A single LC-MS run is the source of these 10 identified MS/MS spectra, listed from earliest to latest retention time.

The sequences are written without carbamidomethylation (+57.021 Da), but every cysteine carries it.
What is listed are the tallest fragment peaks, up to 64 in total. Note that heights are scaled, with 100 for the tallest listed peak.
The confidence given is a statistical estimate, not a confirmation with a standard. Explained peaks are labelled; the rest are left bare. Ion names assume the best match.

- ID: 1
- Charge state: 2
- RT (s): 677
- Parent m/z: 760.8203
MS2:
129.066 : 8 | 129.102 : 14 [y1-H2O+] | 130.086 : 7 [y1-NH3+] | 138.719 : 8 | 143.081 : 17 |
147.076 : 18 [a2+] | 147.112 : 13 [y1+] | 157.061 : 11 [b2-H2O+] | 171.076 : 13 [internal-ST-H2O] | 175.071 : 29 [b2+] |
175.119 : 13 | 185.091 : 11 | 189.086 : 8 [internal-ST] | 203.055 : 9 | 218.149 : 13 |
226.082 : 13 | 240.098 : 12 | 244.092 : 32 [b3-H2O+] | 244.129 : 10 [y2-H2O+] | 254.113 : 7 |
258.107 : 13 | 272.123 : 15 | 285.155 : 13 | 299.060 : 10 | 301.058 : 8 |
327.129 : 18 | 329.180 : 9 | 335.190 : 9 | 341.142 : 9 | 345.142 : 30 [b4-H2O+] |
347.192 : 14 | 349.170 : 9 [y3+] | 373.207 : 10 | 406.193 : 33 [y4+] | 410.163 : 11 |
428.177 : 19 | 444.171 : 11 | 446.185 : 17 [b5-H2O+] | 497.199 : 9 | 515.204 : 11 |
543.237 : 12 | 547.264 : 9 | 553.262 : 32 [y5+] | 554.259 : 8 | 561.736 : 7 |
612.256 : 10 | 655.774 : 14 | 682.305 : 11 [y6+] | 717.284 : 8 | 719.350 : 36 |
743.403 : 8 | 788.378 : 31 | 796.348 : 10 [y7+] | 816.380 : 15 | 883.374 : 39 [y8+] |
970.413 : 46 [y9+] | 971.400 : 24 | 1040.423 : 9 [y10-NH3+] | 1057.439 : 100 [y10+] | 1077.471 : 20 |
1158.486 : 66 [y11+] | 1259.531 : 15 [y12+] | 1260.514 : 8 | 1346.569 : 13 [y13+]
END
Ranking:
1) SSSTTSSSNEFGSDK | 99%
Modifications: none; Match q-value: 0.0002; Species: Arabidopsis thaliana

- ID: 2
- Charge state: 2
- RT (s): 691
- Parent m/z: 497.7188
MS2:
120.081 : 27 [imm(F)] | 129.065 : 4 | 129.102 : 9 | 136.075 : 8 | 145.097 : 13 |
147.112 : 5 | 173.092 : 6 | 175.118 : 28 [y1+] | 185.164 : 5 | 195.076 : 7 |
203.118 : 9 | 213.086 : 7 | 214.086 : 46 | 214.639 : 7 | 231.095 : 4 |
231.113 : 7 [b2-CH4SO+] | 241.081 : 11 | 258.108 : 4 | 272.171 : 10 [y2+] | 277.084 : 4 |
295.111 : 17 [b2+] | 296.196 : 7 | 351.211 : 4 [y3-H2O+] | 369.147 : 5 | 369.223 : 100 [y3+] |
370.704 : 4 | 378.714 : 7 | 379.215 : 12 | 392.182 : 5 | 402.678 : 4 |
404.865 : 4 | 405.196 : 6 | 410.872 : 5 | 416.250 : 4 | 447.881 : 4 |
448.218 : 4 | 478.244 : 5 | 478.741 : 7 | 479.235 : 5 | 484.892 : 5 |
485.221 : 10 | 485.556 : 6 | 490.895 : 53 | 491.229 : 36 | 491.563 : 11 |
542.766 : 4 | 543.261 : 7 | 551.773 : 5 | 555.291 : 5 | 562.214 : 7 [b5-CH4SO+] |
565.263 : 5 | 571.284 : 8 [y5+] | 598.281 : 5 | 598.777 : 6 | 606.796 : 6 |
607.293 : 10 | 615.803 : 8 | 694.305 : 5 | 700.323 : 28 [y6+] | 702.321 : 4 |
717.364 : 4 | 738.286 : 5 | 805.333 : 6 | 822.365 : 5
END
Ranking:
1) FM[Oxidation]ESDPPR | 99%
Modifications: oxidation on M2; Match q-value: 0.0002; Species: Arabidopsis thaliana

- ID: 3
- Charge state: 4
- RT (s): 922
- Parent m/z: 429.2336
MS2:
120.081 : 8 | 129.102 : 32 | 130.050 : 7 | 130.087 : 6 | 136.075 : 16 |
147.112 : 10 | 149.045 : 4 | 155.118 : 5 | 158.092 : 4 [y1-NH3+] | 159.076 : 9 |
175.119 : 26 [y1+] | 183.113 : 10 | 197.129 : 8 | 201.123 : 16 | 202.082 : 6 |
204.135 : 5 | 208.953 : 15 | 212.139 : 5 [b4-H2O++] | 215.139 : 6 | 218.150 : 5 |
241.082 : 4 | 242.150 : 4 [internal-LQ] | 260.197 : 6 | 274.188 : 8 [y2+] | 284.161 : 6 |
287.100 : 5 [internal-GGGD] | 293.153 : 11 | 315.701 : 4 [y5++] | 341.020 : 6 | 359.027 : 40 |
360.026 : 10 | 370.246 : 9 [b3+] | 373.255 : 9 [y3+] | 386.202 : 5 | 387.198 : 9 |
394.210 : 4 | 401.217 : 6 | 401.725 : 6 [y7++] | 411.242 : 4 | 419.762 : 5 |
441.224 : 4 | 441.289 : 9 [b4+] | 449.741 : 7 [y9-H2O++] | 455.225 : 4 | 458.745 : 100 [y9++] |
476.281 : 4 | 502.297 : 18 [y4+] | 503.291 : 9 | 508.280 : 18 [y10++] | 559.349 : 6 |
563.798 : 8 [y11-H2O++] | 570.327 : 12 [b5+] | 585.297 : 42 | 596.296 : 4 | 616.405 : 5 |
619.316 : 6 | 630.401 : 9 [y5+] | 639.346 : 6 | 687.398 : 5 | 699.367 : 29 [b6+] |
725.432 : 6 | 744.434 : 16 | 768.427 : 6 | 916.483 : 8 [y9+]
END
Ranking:
1) KLQAEEVGGGDKEVVR | 99%
Modifications: none; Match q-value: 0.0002; Species: Arabidopsis thaliana

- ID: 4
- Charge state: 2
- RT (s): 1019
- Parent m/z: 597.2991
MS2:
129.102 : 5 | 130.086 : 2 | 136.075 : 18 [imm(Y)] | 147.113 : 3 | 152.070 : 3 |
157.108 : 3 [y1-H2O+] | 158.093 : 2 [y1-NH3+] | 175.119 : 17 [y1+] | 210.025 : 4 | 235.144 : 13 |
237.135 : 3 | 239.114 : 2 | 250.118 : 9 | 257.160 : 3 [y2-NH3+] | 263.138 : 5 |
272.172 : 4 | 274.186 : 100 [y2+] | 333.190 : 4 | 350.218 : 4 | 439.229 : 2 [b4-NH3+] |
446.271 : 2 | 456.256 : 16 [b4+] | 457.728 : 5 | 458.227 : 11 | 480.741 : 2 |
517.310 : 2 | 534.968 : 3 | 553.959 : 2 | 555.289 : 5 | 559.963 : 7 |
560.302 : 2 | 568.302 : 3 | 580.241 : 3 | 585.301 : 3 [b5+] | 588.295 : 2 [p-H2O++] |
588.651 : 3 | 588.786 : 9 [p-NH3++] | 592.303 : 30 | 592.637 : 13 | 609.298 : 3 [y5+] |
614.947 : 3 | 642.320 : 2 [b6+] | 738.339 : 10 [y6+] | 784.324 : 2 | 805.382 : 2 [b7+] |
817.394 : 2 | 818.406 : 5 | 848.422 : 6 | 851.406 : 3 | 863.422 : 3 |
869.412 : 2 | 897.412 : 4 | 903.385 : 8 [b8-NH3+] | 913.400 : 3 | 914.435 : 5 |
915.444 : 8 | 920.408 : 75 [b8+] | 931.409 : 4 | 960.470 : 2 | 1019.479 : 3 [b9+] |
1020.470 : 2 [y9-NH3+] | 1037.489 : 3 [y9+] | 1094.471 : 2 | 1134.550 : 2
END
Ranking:
1) RALDEGYDVR | 99%
Modifications: none; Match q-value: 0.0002

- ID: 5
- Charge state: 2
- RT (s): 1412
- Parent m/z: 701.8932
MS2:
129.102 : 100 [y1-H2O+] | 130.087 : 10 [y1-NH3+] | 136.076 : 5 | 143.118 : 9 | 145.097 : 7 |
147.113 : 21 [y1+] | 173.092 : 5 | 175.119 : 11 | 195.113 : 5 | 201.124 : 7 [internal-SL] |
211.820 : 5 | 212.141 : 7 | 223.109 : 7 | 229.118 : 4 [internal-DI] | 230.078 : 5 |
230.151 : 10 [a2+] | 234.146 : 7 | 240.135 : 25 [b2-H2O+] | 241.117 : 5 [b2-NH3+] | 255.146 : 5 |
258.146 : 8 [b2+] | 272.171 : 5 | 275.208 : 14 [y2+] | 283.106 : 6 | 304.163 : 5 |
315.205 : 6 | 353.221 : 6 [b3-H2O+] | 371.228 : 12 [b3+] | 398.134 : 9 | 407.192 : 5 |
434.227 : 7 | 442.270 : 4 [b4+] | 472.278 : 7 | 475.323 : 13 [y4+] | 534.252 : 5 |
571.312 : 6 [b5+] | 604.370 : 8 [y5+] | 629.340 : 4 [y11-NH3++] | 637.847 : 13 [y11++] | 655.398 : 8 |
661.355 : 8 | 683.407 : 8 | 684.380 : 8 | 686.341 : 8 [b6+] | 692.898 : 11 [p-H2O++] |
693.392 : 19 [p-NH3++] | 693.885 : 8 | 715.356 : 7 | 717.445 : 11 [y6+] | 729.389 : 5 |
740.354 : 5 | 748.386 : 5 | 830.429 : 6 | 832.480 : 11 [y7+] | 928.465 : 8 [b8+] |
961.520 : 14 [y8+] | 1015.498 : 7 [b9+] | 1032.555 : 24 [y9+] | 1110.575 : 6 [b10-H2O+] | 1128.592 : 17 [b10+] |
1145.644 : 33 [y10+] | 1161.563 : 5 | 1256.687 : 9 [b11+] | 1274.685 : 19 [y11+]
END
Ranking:
1) KELAEDIESLKK | 99%
Modifications: none; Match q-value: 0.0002

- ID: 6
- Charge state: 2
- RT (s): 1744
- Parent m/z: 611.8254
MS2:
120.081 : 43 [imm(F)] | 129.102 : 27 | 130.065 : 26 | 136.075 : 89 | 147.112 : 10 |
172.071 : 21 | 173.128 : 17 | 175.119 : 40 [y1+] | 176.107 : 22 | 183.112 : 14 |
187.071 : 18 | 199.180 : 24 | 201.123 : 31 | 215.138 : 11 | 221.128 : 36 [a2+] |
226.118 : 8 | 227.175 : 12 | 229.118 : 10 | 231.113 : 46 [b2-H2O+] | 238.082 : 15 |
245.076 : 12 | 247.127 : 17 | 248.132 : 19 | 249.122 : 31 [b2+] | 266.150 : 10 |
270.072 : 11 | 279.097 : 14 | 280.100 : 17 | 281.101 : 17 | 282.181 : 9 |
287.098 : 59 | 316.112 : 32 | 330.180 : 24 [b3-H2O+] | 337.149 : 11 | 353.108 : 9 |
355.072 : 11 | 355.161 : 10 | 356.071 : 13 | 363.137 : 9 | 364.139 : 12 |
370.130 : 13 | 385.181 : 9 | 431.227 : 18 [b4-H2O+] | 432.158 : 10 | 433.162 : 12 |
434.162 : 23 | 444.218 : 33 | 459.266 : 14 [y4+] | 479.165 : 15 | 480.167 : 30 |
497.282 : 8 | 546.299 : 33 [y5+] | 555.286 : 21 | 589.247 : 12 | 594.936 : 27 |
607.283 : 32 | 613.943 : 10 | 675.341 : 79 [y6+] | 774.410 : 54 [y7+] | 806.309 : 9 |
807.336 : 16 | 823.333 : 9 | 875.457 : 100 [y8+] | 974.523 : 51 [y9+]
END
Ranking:
1) FTVTVESGLNR | 99%
Modifications: none; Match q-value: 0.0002

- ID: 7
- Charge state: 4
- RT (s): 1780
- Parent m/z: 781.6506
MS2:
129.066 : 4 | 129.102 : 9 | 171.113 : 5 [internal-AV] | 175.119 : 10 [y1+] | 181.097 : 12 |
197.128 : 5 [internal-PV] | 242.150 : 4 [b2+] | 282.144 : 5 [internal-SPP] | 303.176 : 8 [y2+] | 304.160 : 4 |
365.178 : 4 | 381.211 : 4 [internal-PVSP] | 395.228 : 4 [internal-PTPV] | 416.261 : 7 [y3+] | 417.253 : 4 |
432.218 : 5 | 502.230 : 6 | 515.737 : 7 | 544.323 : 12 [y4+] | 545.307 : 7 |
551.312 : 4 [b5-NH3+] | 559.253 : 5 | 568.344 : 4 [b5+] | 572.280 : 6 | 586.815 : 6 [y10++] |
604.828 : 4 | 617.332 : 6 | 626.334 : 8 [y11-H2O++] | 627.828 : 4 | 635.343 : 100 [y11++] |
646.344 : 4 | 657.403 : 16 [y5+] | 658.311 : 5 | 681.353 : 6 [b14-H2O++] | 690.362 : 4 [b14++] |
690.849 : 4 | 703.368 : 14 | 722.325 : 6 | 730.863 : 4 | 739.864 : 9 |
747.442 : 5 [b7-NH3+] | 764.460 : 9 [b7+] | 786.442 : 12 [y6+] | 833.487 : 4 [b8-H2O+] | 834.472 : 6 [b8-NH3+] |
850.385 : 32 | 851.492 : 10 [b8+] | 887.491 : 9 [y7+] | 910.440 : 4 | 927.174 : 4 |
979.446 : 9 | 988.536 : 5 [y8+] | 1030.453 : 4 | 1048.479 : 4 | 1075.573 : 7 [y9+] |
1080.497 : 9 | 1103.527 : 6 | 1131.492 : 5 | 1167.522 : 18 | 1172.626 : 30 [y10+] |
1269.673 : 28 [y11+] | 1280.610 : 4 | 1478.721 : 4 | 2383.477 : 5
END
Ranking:
1) QLKPTPVSPDGSTAVDSSSPPSTTELQIQR | 99%
Modifications: none; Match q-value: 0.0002

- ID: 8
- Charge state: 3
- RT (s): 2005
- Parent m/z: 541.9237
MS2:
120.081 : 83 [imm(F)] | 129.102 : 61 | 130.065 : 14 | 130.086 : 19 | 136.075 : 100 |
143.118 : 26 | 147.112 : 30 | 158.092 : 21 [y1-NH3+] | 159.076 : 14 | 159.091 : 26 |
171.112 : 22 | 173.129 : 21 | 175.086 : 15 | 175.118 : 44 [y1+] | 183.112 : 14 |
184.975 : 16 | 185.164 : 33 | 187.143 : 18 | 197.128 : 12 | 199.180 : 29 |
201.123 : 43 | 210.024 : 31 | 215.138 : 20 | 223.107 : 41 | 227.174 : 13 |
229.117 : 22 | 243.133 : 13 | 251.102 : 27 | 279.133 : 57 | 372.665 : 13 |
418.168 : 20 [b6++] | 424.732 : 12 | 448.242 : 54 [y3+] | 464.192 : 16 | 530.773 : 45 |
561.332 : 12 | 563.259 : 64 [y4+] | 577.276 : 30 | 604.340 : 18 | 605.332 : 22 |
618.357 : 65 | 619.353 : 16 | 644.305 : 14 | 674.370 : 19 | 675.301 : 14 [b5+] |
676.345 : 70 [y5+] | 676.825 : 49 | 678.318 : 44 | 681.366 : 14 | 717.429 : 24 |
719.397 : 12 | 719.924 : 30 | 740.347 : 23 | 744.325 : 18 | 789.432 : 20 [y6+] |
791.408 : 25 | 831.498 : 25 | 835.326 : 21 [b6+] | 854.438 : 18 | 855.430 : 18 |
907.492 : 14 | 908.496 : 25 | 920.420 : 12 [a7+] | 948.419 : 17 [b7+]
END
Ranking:
1) RPFCNCLIDICR | 99%
Modifications: only the fixed ones; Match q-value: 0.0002; Species: Arabidopsis thaliana

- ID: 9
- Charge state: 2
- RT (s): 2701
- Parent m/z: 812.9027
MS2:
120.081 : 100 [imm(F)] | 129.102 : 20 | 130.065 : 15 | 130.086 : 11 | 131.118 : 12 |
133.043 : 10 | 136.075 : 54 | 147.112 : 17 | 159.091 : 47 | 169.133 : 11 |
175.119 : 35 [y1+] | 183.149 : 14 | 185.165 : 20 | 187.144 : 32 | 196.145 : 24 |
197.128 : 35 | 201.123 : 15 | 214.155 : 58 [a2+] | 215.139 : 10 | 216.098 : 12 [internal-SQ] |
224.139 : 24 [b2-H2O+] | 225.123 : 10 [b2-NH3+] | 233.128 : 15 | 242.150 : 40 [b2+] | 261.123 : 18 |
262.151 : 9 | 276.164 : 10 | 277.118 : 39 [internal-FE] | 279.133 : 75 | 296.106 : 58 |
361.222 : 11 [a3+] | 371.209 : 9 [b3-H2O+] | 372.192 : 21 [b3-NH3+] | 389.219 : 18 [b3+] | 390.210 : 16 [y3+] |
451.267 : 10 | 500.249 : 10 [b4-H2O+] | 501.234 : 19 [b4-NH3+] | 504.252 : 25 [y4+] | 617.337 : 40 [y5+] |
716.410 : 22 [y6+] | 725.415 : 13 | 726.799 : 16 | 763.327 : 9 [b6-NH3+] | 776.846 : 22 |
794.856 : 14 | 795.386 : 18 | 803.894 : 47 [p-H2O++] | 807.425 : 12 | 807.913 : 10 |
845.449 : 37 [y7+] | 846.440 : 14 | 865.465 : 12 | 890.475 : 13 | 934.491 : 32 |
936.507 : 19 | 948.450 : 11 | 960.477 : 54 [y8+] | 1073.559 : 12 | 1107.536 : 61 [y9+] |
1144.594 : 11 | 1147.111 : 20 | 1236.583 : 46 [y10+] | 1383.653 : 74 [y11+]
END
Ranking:
1) QLFEFDEVLNSQR | 99%
Modifications: none; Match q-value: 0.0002

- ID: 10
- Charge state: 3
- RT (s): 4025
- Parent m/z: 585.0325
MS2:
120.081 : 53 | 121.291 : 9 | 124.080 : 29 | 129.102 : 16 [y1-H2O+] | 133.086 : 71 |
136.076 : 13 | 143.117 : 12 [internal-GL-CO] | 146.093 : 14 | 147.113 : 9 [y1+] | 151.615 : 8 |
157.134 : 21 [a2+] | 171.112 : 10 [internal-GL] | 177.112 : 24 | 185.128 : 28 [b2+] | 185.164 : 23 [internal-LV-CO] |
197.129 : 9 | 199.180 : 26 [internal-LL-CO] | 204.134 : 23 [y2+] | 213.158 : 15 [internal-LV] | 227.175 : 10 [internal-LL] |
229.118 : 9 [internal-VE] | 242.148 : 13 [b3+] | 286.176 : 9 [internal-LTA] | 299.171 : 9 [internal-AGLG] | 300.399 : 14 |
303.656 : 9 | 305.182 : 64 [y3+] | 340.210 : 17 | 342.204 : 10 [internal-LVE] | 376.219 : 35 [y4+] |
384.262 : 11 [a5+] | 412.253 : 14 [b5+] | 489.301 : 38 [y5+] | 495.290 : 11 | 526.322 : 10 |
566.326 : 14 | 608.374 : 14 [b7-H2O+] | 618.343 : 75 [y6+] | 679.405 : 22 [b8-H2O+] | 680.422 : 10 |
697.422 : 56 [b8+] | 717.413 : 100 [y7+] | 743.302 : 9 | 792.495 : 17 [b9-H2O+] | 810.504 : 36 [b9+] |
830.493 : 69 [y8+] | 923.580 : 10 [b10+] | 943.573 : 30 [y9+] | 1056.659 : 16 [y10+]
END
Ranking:
1) IAGLGLTALLLVELATGK | 99%
Modifications: none; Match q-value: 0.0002; Species: Arabidopsis thaliana

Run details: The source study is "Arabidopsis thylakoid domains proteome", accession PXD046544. The sample was sourced from Arabidopsis thaliana. Sample details: strain: Col-0; genotype: wild type; material: thylakoid stroma lamellae fraction. Enzyme used for proteolysis: trypsin. Acquisition details: instrument Q Exactive, fragmentation HCD.